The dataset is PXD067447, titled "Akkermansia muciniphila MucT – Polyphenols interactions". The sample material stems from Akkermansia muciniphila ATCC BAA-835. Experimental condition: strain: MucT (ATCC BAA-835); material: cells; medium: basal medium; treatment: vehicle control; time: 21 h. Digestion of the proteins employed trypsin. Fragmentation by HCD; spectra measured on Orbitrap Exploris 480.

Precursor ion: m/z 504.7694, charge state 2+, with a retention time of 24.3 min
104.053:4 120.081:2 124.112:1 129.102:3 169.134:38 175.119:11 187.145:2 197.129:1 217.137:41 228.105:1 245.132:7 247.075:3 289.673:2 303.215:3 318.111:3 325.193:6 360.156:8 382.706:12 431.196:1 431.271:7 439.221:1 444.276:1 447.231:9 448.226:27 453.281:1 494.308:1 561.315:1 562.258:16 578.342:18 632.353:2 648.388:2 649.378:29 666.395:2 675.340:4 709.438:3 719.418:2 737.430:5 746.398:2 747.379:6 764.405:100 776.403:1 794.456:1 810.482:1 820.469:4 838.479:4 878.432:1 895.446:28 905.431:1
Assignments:
  175.119 y1
  303.215 y2
  431.271 y3
  578.342 y4
  289.673 y4^2
  649.378 y5
  325.193 y5^2
  764.405 y6
  382.706 y6^2
  895.446 y7
  448.226 y7^2
  245.132 b2
  360.156 b3
  431.196 b4
  561.315 y4-17
  632.353 y5-17
  746.398 y6-18
  747.379 y6-17
  439.221 y7-18^2
  217.137 a2
  247.075 int. MD
  318.111 int. MDA
  104.053 imm M
  120.081 imm F
Match: LMDAFQKR
Reliability: 0.99
Chemical formula: C44H73N13O12S; Calculated mass: 1007.5222 Da; Mass error: +2.0 ppm; Matched intensity: 75%; Protein: Uncharacterized protein (Amuc_1473, B2UL22); Organism: Akkermansia muciniphila